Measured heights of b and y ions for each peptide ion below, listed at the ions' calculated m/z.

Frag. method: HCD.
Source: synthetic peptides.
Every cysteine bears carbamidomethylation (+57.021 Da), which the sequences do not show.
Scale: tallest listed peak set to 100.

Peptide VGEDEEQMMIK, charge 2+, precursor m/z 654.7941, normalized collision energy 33
147.113; 69 = y1
157.097; 74 = b2
260.197; 45 = y2
286.140; 21 = b3
391.237; 45 = y3
401.167; 14 = b4
522.278; 49 = y4
530.209; 3 = b5
605.260; 2 = y10^2
650.336; 37 = y5
659.252; 3 = b6
779.379; 47 = y6
787.310; 4 = b7
908.422; 38 = y7
918.351; 5 = b8
1023.449; 70 = y8
1049.391; 1 = b9
1152.491; 23 = y9
1209.513; 100 = y10

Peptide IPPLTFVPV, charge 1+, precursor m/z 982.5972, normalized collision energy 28
211.144; 5 = b2
215.139; 4 = y2
308.197; 14 = b3
421.281; 3 = b4
522.329; 4 = b5
669.397; 19 = b6
768.465; 100 = b7
865.518; 2 = b8
869.513; 11 = y8

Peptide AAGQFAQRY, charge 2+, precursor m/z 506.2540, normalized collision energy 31
143.081; 65 = b2
182.081; 7 = y1
200.103; 15 = b3
269.143; 2 = y4^2
328.162; 16 = b4
338.182; 24 = y2
342.677; 5 = y5^2
406.706; 3 = y6^2
415.717; 1 = b8^2
435.217; 2 = y7^2
466.241; 32 = y3
470.735; 1 = y8^2
475.230; 5 = b5
537.278; 76 = y4
684.346; 100 = y5
812.405; 9 = y6
869.426; 47 = y7
940.464; 5 = y8

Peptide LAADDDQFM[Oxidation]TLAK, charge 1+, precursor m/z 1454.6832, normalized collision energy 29
218.150; 13 = y2
432.282; 44 = y4
579.317; 100 = y5
601.246; 20 = b6
726.385; 89 = y6
729.305; 50 = b7
854.444; 91 = y7
876.373; 93 = b8
969.471; 75 = y8
1023.409; 28 = b9
1084.498; 65 = y9
1124.456; 60 = b10
1199.525; 24 = y10
1237.541; 45 = b11
1270.562; 33 = y11
1308.578; 25 = b12
1341.599; 11 = y12

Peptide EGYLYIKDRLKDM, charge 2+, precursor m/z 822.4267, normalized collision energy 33
187.071; 22 = b2
265.085; 3 = y2
350.135; 100 = b3
393.180; 9 = y3
463.219; 18 = b4
509.789; 8 = y8^2
569.798; 7 = b9^2
591.321; 24 = y9^2
626.282; 9 = b5
647.863; 19 = y10^2
662.365; 19 = y5
690.388; 23 = b11^2
729.395; 13 = y11^2
747.901; 31 = b12^2
757.905; 8 = y12^2
777.392; 34 = y6
905.487; 81 = y7
1018.571; 78 = y8
1181.635; 88 = y9
1251.673; 7 = b10
1294.719; 21 = y10

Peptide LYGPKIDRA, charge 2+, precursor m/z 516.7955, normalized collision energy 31
246.156; 13 = y2
277.155; 15 = b2
301.685; 5 = y5^2
334.176; 7 = b3
350.211; 26 = y6^2
361.183; 7 = y3
378.722; 100 = y7^2
460.253; 80 = y8^2
472.272; 5 = b8^2
474.267; 19 = y4
602.362; 12 = y5
672.408; 1 = b6
699.415; 27 = y6
756.436; 96 = y7
787.435; 5 = b7
919.500; 15 = y8

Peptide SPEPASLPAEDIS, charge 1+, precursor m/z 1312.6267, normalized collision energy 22
482.225; 6 = b5
569.257; 5 = b6
631.293; 100 = y6
682.341; 90 = b7
744.377; 14 = y7
779.393; 3 = b8
831.409; 7 = y8
850.430; 8 = b9
979.473; 20 = b10
999.499; 47 = y10
1094.500; 24 = b11
1128.542; 9 = y11
1207.584; 48 = b12
1225.595; 1 = y12

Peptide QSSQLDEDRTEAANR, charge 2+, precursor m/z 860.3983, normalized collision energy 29
175.119; 30 = y1
216.098; 10 = b2
303.130; 4 = b3
360.199; 8 = y3
409.217; 43 = y7^2
431.236; 32 = y4
466.731; 15 = y8^2
531.252; 100 = y9^2
560.279; 6 = y5
588.766; 5 = y10^2
645.308; 5 = y11^2
659.299; 4 = b6
661.326; 18 = y6
709.337; 3 = y12^2
752.853; 15 = y13^2
796.369; 5 = y14^2
817.427; 27 = y7
903.369; 5 = b8
932.454; 10 = y8
1061.497; 11 = y9
1289.560; 13 = b11
1545.678; 11 = b14

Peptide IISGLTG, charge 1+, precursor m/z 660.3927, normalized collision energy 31
177.087; 52 = y2
227.175; 55 = b2
290.171; 6 = y3
314.207; 18 = b3
371.229; 100 = b4
434.225; 15 = y5
484.313; 14 = b5
547.309; 10 = y6
585.361; 9 = b6

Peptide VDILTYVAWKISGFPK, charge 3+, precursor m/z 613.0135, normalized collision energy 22
215.103; 32 = b2
244.166; 2 = y2
328.187; 27 = b3
441.271; 9 = b4
481.777; 2 = y8^2
517.295; 4 = y9^2
535.287; 2 = y5
542.318; 5 = b5
566.829; 3 = y10^2
648.372; 22 = y6
698.885; 94 = y12^2
755.427; 100 = y13^2
776.466; 2 = y7
811.969; 97 = y14^2
869.482; 52 = y15^2

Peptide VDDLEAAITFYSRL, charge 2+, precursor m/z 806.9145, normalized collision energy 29
132.102; 5 = y1
215.103; 14 = b2
288.203; 6 = y2
330.130; 83 = b3
375.235; 16 = y3
443.214; 11 = b4
538.298; 23 = y4
572.256; 9 = b5
643.293; 10 = b6
685.367; 34 = y5
714.330; 15 = b7
786.414; 100 = y6
827.415; 3 = b8
899.499; 67 = y7
970.536; 71 = y8
1041.573; 88 = y9
1170.615; 59 = y10
1283.699; 9 = y11
1398.726; 8 = y12
1513.753; 4 = y13

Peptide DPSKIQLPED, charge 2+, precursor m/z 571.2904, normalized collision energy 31
134.045; 4 = y1
213.087; 5 = b2
263.087; 7 = y2
300.119; 4 = b3
335.182; 1 = b6^2
360.140; 100 = y3
391.724; 3 = b7^2
428.214; 6 = b4
440.250; 7 = b8^2
473.224; 11 = y4
504.772; 3 = b9^2
513.777; 4 = y9^2
541.298; 7 = b5
669.357; 15 = b6
782.441; 43 = b7
929.494; 4 = y8
1008.536; 1 = b9

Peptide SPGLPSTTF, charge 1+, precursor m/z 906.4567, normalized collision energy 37
166.086; 5 = y1
185.092; 51 = b2
242.114; 100 = b3
267.134; 19 = y2
355.198; 10 = b4
368.182; 4 = y3
452.250; 1 = b5
455.214; 1 = y4
539.282; 1 = b6
552.266; 18 = y5